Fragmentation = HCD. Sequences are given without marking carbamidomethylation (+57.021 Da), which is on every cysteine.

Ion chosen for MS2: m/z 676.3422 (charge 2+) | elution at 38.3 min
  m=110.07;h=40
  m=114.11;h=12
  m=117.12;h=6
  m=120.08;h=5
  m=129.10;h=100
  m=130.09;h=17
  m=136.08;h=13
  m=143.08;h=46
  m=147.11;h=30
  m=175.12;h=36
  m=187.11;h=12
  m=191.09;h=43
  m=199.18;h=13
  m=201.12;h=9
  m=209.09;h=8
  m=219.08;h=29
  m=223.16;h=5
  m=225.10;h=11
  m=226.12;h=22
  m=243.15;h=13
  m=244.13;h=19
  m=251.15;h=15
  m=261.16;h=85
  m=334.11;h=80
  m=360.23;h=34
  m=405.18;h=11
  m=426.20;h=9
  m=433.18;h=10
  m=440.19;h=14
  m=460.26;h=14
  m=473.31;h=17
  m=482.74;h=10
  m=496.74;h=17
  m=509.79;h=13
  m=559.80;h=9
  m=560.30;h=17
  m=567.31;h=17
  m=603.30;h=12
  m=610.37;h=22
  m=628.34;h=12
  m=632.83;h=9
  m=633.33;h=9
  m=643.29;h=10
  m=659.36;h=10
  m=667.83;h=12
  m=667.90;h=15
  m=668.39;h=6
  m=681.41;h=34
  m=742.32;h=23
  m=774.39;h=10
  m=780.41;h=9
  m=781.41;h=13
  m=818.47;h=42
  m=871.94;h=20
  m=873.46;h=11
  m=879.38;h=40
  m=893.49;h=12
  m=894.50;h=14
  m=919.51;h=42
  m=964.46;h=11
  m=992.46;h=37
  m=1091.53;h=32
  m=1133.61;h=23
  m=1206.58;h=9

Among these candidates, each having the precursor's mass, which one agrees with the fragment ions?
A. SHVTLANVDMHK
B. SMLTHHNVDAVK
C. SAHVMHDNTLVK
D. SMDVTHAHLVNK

Pick D, SMDVTHAHLVNK.

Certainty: 99%
Ion assignments:
- immonium H, 110.07
- y1-H2O, 129.10
- y1-NH3, 130.09
- y1, 147.11
- a2, 191.09
- VT internal, 201.12
- b2, 219.08
- HL-CO internal, 223.16
- y2-H2O, 243.15
- y2-NH3, 244.13
- HL internal, 251.15
- y2, 261.16
- b3, 334.11
- y3, 360.23
- a4, 405.18
- b4, 433.18
- b8^2+, 440.19
- y8^2+, 460.26
- y4, 473.31
- b9^2+, 496.74
- y9^2+, 509.79
- y10^2+, 567.31
- b11^2+, 603.30
- y5, 610.37
- y11^2+, 632.83
- y11^2+ 13C, 633.33
- parent-NH3^2+, 667.83
- y6, 681.41
- b7, 742.32
- y7, 818.47
- b8, 879.38
- y8, 919.51
- a9, 964.46
- b9, 992.46
- b10, 1091.53
- y10, 1133.61